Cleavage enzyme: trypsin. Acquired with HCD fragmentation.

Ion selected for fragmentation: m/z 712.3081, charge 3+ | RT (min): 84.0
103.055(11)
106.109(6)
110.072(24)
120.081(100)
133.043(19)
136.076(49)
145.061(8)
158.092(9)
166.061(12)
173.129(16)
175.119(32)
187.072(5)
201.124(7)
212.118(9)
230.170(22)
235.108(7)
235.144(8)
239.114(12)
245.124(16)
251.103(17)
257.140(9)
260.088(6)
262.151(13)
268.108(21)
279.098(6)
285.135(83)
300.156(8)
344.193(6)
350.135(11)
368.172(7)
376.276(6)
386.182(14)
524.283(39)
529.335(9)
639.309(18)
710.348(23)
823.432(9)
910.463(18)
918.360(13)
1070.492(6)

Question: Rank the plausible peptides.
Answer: FHTSASGDDFC(cam)SLADYVSR
Conf.: high, 99%

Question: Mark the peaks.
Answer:
110.072 → imm. H
120.081 → imm. F
133.043 → imm. C(cam)
136.076 → imm. Y
145.061 → SG internal
158.092 → y1-NH3
173.129 → SL-CO internal
175.119 → y1
187.072 → AD internal
201.124 → SL internal
239.114 → HT internal
245.124 → y2-NH3
251.103 → DY-CO internal
257.140 → a2
260.088 → SGD internal
262.151 → y2
279.098 → DY internal
285.135 → b2
300.156 → LAD internal
344.193 → y3-NH3
350.135 → ADY internal
368.172 → b3-H2O
386.182 → b3
524.283 → y4
639.309 → y5
710.348 → y6
823.432 → y7
910.463 → y8
918.360 → b9
1070.492 → y9

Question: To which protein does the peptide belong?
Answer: Heat shock protein 83 (Hsp83, P02828), residues 450 to 468.

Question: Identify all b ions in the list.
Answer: b2, b3 and b9.